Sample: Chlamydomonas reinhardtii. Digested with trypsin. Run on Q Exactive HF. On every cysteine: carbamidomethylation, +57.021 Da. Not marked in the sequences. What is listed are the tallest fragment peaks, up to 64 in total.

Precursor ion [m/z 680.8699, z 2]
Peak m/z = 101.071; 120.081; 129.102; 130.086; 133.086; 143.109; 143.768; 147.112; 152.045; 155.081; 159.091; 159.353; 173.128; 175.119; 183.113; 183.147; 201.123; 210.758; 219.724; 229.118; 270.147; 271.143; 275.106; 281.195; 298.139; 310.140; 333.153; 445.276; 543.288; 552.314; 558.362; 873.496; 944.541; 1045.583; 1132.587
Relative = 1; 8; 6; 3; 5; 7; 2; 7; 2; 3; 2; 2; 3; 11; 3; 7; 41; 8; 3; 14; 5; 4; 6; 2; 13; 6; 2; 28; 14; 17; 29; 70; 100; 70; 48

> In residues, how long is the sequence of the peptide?
Residue count: 13.

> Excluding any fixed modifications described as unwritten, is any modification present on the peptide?
None.

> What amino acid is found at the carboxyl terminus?
It is lysine (K).

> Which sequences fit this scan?
DLSTADSLLGQLK (prob. 99%)

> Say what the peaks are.
101.071	immonium Q
129.102	y1-H2O
130.086	y1-NH3
147.112	y1
201.123	a2
229.118	b2
298.139	b3-H2O
445.276	y4
558.362	y5
873.496	y8
944.541	y9
1045.583	y10

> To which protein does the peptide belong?
PCI domain-containing protein (CHLRE_17g708300v5, A0A2K3CPH2), residues 21 to 33.

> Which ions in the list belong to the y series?
y1, y4, y5, y8, y9 and y10.